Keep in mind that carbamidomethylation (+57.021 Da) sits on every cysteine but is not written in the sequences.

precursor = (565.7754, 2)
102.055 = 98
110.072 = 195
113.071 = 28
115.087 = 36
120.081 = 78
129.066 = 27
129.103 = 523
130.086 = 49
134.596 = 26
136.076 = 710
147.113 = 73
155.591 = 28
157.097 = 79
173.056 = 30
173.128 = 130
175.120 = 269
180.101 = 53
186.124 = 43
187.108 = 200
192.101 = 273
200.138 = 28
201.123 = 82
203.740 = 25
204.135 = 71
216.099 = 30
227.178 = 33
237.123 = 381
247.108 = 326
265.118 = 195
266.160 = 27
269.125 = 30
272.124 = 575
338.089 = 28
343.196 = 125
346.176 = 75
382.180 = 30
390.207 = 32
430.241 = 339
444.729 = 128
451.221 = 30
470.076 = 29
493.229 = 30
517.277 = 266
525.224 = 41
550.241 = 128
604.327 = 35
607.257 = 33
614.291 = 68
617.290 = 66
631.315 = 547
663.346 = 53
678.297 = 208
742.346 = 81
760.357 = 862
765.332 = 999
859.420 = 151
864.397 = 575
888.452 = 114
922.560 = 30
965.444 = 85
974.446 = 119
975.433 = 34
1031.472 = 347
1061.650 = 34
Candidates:
- VGDVENSPASR, almost certain
Modifications: none
Formula: C45H75N15O19
Monoisotopic mass: 1129.5364 Da
Matched intensity: 42%
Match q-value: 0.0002
Organism: Trypanosoma brucei
Observed mass: 1129.536 Da
Fragment annotation: y1 = 175.120, y4 = 430.241, y5 = 517.277, y6 = 631.315, y7 = 760.357, y8 = 859.420, y9 = 974.446, y10 = 1031.472, b2 = 157.097, b3 = 272.124, y6-NH3 = 614.291, y7-H2O = 742.346, a2 = 129.103, GD internal = 173.056, immonium E = 102.055

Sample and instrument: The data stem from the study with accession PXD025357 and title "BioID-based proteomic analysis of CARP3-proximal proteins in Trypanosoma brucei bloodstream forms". Species: Trypanosoma brucei. Experimental condition: material: cells; time: bloodstream form. Digested with trypsin. Instrument = Q Exactive. Processing: isotope clusters collapsed and converted to charge 1; other peaks left as measured.